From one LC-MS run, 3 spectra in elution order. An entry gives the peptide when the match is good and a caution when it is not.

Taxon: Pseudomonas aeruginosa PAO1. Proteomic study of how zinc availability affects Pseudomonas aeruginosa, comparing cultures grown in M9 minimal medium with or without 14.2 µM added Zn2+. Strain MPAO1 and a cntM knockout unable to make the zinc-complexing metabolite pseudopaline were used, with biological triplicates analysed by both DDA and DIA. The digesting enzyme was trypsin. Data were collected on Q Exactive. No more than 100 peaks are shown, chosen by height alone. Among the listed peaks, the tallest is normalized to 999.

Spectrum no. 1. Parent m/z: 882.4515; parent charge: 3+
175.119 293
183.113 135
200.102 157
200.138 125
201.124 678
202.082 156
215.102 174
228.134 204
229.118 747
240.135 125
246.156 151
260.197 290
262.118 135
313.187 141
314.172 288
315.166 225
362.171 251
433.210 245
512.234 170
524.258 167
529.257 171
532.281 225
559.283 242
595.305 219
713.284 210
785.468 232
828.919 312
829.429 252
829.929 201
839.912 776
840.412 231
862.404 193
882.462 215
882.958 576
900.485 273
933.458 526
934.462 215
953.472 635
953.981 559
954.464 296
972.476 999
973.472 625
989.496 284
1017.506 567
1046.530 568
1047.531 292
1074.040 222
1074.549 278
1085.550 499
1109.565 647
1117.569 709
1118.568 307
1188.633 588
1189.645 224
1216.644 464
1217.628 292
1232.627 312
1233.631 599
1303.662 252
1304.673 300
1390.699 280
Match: DIAQALQVQPPFQSEADVQAQIAR with a sodium ion in place of a proton (+21.982 Da); the site is not settled
Estimated probability: 40%
Close rivals: another sequence or form (prob. 60%)
Neutral mass: 2644.333 Da
Identified fragments:
175.12	y1
201.12	a2
229.12	b2
246.16	y2
313.19	internal-IAQ
595.31	b6-17
785.47	y7
839.91	y15^2
840.41	y15^2+i
900.49	y8
953.47	y17^2
953.98	y17^2+i
1017.51	y18^2
1074.04	y19^2
1074.55	y19^2+i
1109.57	y20^2

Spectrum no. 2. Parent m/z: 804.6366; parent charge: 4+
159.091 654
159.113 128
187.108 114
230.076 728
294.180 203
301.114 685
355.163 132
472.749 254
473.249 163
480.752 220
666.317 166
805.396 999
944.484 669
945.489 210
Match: NDALGDPFINESHVQAFGWATPEQLAQMK isolated at M+1
Estimated probability: 60%
Close rivals: another sequence or form (prob. 40%)
Neutral mass: 3214.517 Da (M+1 peak)
Identified fragments:
159.09	imm. W
230.08	b2
301.11	b3
355.16	internal-PEQ
472.75	y8^2
473.25	y8^2+i
944.48	y8
945.49	y8+i

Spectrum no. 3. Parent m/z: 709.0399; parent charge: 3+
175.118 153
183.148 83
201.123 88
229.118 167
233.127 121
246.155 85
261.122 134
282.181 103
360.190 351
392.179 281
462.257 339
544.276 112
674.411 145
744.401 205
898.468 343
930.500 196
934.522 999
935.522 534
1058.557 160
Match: IDYLGGVMNNLPYVLSVEK isolated at M+1
Estimated probability: 90%
Elemental formula: C97H154N22O29S; Cleavages seen: 5 of 18; Neutral mass: 2124.098 Da (M+1 peak)
Identified fragments:
201.12	a2
229.12	b2
233.13	internal-PY-28
261.12	internal-PY
360.19	internal-PYV
392.18	b3
462.26	y4
544.28	b5-18
674.41	y6
744.40	y13-18^2
934.52	y8
935.52	y8+i